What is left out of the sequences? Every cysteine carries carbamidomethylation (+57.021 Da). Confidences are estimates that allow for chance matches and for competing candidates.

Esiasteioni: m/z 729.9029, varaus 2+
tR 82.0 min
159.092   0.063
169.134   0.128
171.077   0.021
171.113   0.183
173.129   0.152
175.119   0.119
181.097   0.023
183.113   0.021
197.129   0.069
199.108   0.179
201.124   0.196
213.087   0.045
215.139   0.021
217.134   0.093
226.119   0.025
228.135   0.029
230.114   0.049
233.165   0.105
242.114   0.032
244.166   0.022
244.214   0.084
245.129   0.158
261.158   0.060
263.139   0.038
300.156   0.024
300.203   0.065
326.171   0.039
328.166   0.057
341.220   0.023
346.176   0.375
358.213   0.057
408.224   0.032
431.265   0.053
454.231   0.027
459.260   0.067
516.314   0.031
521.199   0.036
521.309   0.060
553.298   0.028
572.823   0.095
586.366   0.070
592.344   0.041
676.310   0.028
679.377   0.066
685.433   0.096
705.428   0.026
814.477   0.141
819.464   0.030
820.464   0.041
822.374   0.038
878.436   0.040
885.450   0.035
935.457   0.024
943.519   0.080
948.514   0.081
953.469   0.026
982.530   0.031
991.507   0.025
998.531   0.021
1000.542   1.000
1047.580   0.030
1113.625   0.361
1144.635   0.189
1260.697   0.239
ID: TPFIGEEVANLIR
P(correct): 0.99
Not ruled out: n/a
PTMs: none
Error: +2.3 ppm
Share of listed intensity explained: 64%
Bond coverage: 9 of 12
Protein match: Uncharacterized protein (EHI_112850, C4M9M4)
Protein positions: 2-14
Organism: Entamoeba histolytica
Precursor neutral mass: 1457.791 Da
Stretches of unproven order: A9-I12
Interpreted peaks:
ion	m/z
a2	171.11
y1	175.12
b2-18	181.10
b2	199.11
PF-28 internal	217.13
NL internal	228.14
FI-28 internal	233.17
PF internal	245.13
FI internal	261.16
IGE internal	300.16
b3-18	328.17
NLI internal	341.22
b3	346.18
PFI internal	358.21
a4	431.27
b4	459.26
y5	586.37
y12^2	679.38
y6	685.43
y7	814.48
y8	943.52
y9-18	982.53
y9	1000.54
y10	1113.63
y11	1260.70
Probably mixed in: SLIPVEQVANFIK, charge 2, m/z 729.42; its peaks: b2 201.12, y4 521.31, y5 592.34, y8 948.51, y9 1047.58, y10 1144.64

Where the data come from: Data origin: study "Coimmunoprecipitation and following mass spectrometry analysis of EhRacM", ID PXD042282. Organism: Entamoeba histolytica HM-1:IMSS. Sample conditions: strain: HM-1:IMSS; material: trophozoites; genotype: HA-EhRacM overexpression; treatment: DSP crosslinking; medium: BIS medium; extract: anti-HA co-immunoprecipitation eluate. Digestion protease: trypsin. Spectra were acquired on Orbitrap Fusion Lumos.